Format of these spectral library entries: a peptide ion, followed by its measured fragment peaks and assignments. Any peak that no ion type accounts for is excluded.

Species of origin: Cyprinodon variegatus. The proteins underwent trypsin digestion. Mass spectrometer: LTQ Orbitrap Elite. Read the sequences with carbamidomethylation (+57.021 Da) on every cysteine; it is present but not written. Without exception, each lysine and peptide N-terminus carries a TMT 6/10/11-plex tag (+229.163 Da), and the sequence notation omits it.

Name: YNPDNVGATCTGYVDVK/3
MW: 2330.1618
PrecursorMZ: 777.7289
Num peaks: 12
136.075 23 immonium Y
230.170 100 whole tag
376.275 43 y1
393.234 16 b1
475.343 28 y2
507.275 39 b2
590.370 34 y3
689.439 11 y4
719.352 40 b4
805.400 14 a5
833.398 46 b5
989.487 12 b7
Confidence: 0.99

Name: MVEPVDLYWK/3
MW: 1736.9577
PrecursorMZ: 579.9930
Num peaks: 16
136.076 43 immonium Y
159.092 20 immonium W
230.170 29 whole tag
273.168 10 y2-NH3^2
312.156 22 internal PVD
333.215 7 a1
361.211 22 b1
376.276 48 y1
460.280 32 b2
561.327 12 a3
562.356 63 y2
589.322 100 b3
686.370 5 b4
725.417 13 y3
900.470 61 b6
1013.550 7 b7
Confidence: 0.99